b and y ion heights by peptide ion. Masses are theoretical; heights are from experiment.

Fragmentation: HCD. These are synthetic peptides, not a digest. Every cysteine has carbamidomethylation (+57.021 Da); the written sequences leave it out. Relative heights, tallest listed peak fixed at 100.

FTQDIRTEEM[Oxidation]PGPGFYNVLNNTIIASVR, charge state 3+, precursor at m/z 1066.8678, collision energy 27
• 966.521 <100> "y18++"
• 1267.562 <99> "b10"
• 1100.642 <90> "y10"
• 987.558 <71> "y9"
• 432.257 <43> "y4"
• 1313.754 <41> "y12"
• 1049.981 <41> "b18++"
• 545.341 <39> "y5"
• 889.483 <35> "y16++"
• 1120.527 <29> "b9"
• 873.515 <27> "y8"
• 1476.817 <26> "y13"
• 1421.637 <26> "b12"
• 361.219 <24> "y3"
• 861.893 <22> "b15++"
• 759.472 <21> "y7"
• 1199.711 <20> "y11"
• 658.425 <19> "y6"
• 711.322 <18> "b12++"
• 788.359 <17> "b14++"
• 175.119 <15> "y1"
• 634.285 <13> "b10++"
• 492.209 <12> "b4"
• 761.394 <12> "b6"
• 991.484 <12> "b8"
• 1000.446 <10> "b17++"
• 943.425 <10> "b16++"
• 1106.523 <8> "b19++"
• 377.182 <7> "b3"
• 1777.960 <6> "y16"
• 1297.655 <6> "y23++"
• 274.187 <5> "y2"
• 1575.711 <5> "b14"
• 249.123 <5> "b2"
• 560.767 <5> "b9++"
• 605.293 <5> "b5"
• 1722.779 <5> "b15"
• 1411.711 <4> "y25++"
• 1354.197 <3> "y24++"
• 1623.885 <3> "y14"
• 1271.089 <3> "b22++"
• 550.825 <3> "y10++"
• 917.994 <3> "y17++"
• 682.811 <2> "b11++"

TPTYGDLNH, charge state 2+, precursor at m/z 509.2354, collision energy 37
• 156.077 <100> "y1"
• 555.252 <49> "y5"
• 270.120 <47> "y2"
• 199.108 <43> "b2"
• 718.315 <42> "y6"
• 819.363 <28> "y7"
• 383.204 <19> "y3"
• 498.231 <8> "y4"
• 300.155 <8> "b3"
• 458.712 <7> "y8++"
• 635.267 <3> "b6"
• 359.661 <2> "y6++"
• 916.416 <1> "y8"

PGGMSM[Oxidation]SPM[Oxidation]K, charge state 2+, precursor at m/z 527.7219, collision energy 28
• 957.384 <100> "y9"
• 712.300 <55> "y6"
• 900.362 <42> "y8"
• 155.081 <41> "b2"
• 343.143 <23> "b4"
• 391.201 <20> "y3"
• 147.113 <16> "y1"
• 212.103 <16> "b3"
• 478.233 <15> "y4"
• 625.268 <13> "y5"
• 908.331 <9> "b9"

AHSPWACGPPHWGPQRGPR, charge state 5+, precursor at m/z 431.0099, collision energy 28
• 594.313 <100> "y10++"
• 671.350 <87> "y12++"
• 501.246 <72> "y13+++"
• 428.895 <60> "y11+++"
• 642.839 <43> "y11++"
• 447.902 <40> "y12+++"
• 477.257 <39> "y8++"
• 209.103 <26> "b2"
• 545.786 <25> "y9++"
• 296.135 <25> "b3"
• 524.925 <22> "y14+++"
• 384.217 <21> "y7++"
• 290.137 <17> "b5++"
• 579.267 <15> "b5"
• 364.193 <15> "y9+++"
• 650.305 <11> "b6"
• 175.119 <11> "y1"
• 396.544 <8> "y10+++"
• 619.302 <7> "y16+++"
• 751.365 <7> "y13++"
• 272.172 <6> "y2"
• 556.249 <6> "b15+++"
• 485.294 <5> "y4"
• 329.193 <4> "y3"

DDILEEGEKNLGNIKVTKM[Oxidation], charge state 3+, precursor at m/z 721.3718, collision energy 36
• 344.145 <100> "b3"
• 231.061 <56> "b2"
• 166.053 <41> "y1"
• 395.196 <38> "y3"
• 294.148 <34> "y2"
• 622.359 <24> "y5"
• 494.264 <23> "y4"
• 853.443 <22> "y15++"
• 724.401 <21> "y13++"
• 909.985 <18> "y16++"
• 906.508 <18> "y8"
• 788.922 <18> "y14++"
• 457.229 <12> "b4"
• 631.368 <9> "y11++"
• 1019.592 <7> "y9"
• 1133.635 <6> "y10"
• 586.272 <6> "b5"
• 735.443 <5> "y6"
• 1143.516 <4> "b10"
• 453.758 <4> "y8++"
• 311.683 <4> "y5++"
• 849.486 <4> "y7"
• 368.225 <3> "y6++"
• 510.300 <3> "y9++"
• 425.247 <2> "y7++"
• 572.262 <1> "b10++"

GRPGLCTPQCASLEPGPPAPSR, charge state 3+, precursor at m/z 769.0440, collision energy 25
• 778.421 <100> "y8"
• 389.714 <42> "y8++"
• 764.356 <30> "b14++"
• 312.677 <22> "y6++"
• 907.463 <18> "y9"
• 527.294 <16> "y5"
• 1527.704 <15> "b14"
• 699.834 <12> "b13++"
• 643.292 <12> "b12++"
• 742.366 <11> "b7"
• 599.776 <11> "b11++"
• 967.478 <9> "b9"
• 681.368 <9> "y7"
• 624.346 <8> "y6"
• 1107.579 <8> "y11"
• 359.204 <7> "y3"
• 564.258 <6> "b10++"
• 214.130 <5> "b2"
• 1020.547 <5> "y10"
• 1178.616 <5> "y12"
• 782.383 <4> "y15++"
• 1285.578 <4> "b12"
• 484.243 <4> "b9++"
• 1338.647 <3> "y13"
• 641.319 <3> "b6"
• 341.188 <3> "y7++"
• 1398.662 <3> "b13"
• 1046.501 <3> "y20++"
• 175.119 <3> "y1"
• 1198.546 <3> "b11"
• 454.235 <2> "y9++"
• 1127.508 <2> "b10"
• 420.213 <2> "b8++"
• 430.241 <2> "y4"
• 973.964 <2> "b19++"
• 812.882 <2> "b15++"

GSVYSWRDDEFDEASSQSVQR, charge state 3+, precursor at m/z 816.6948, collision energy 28
• 791.401 <100> "y7"
• 704.369 <49> "y6"
• 862.438 <43> "y8"
• 1102.978 <40> "y18++"
• 1021.446 <40> "y17++"
• 489.278 <35> "y4"
• 617.337 <27> "y5"
• 991.480 <25> "y9"
• 175.119 <22> "y1"
• 1195.501 <22> "b10"
• 977.930 <19> "y16++"
• 303.178 <15> "y2"
• 1106.507 <14> "y10"
• 1342.570 <12> "b11"
• 1457.597 <12> "b12"
• 402.246 <12> "y3"
• 884.890 <10> "y15++"
• 729.302 <9> "b12++"
• 1586.639 <9> "b13"
• 1152.512 <9> "y19++"
• 244.129 <9> "b3"
• 1066.459 <9> "b9"
• 836.405 <7> "b7"

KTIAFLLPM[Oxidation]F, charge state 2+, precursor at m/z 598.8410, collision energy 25
• 410.174 <100> "y3"
• 787.508 <84> "b7"
• 674.424 <18> "b6"
• 523.258 <13> "y4"
• 561.340 <10> "b5"
• 1031.596 <8> "b9"
• 166.086 <8> "y1"
• 313.122 <7> "y2"
• 414.271 <5> "b4"
• 442.784 <4> "b8++"
• 884.560 <4> "b8"
• 516.302 <3> "b9++"
• 636.343 <3> "y5"
• 343.234 <2> "b3"
• 783.411 <2> "y6"
• 394.257 <2> "b7++"
• 230.150 <1> "b2"
• 854.448 <1> "y7"

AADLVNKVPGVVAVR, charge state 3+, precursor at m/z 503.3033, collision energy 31
• 697.436 <100> "y7"
• 349.221 <53> "y7++"
• 600.383 <23> "y6"
• 258.108 <22> "b3"
• 444.293 <21> "y4"
• 683.414 <18> "y13++"
• 811.467 <17> "b8"
• 345.224 <13> "y3"
• 143.081 <13> "b2"
• 712.399 <10> "b7"
• 796.504 <10> "y8"
• 371.193 <9> "b4"
• 470.261 <9> "b5"
• 569.359 <8> "y11++"
• 543.361 <7> "y5"
• 519.825 <7> "y10++"
• 625.901 <6> "y12++"
• 584.304 <5> "b6"
• 175.119 <5> "y1"
• 718.933 <3> "y14++"
• 356.703 <3> "b7++"
• 965.541 <3> "b10"
• 274.187 <2> "y2"
• 1038.642 <2> "y10"
• 924.599 <2> "y9"
• 222.650 <2> "y4++"
• 462.803 <2> "y9++"
• 483.274 <1> "b10++"
• 1064.610 <1> "b11"
• 398.756 <1> "y8++"
• 406.237 <1> "b8++"
• 532.809 <1> "b11++"
• 272.184 <1> "y5++"

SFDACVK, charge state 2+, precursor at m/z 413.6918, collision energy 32
• 592.276 <100> "y5"
• 477.249 <33> "y4"
• 246.181 <21> "y2"
• 406.212 <18> "y3"
• 235.108 <14> "b2"
• 147.113 <9> "y1"
• 739.344 <7> "y6"
• 350.135 <3> "b3"
• 370.176 <1> "y6++"
• 421.172 <1> "b4"

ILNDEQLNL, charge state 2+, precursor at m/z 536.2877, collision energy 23
• 713.346 <100> "b6"
• 132.102 <79> "y1"
• 940.473 <49> "b8"
• 246.145 <46> "y2"
• 826.430 <44> "b7"
• 227.175 <20> "b2"
• 359.229 <17> "y3"

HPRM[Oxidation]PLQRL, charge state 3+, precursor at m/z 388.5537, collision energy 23
• 513.797 <100> "y8++"
• 416.262 <5> "y3"
• 626.398 <5> "y5"
• 269.631 <3> "b4++"
• 465.271 <2> "y7++"
• 374.700 <1> "b6++"
• 196.114 <1> "b3++"
• 235.119 <1> "b2"
• 313.703 <1> "y5++"
• 773.434 <1> "y6"
• 288.203 <1> "y2"
• 438.729 <1> "b7++"
• 529.346 <1> "y4"
• 132.102 <1> "y1"

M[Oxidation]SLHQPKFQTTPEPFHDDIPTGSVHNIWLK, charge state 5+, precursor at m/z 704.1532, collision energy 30
• 626.346 <100> "y11++"
• 577.965 <73> "y15+++"
• 659.339 <69> "y17+++"
• 810.462 <65> "y6"
• 147.113 <65> "y1"
• 405.735 <62> "y6++"
• 734.704 <62> "y19+++"
• 718.330 <58> "b18+++"
• 771.375 <54> "b13++"
• 613.276 <48> "b5"
• 673.403 <46> "y5"
• 756.025 <40> "b19+++"
• 260.197 <34> "y2"
• 658.327 <29> "b11++"
• 1251.684 <29> "y11"
• 235.075 <27> "b2"
• 485.218 <26> "b4"
• 866.444 <26> "y15++"
• 679.988 <25> "b17+++"
• 446.276 <24> "y3"
• 797.915 <24> "y14++"
• 348.159 <24> "b3"
• 1101.553 <20> "y19++"
• 493.250 <19> "b8++"
• 527.296 <19> "y9++"
• 893.435 <19> "b15++"
• 988.505 <16> "y17++"
• 419.716 <16> "b7++"
• 1053.584 <16> "y9"
• 559.360 <16> "y4"
• 838.424 <15> "b7"
• 802.069 <14> "y21+++"
• 455.269 <14> "y7++"
• 641.645 <13> "b16+++"
• 1133.533 <12> "b19++"
• 498.785 <11> "y8++"
• 768.387 <10> "y20+++"
• 557.279 <9> "b9++"
• 577.819 <9> "y10++"
• 844.755 <9> "y22+++"
• 607.803 <7> "b10++"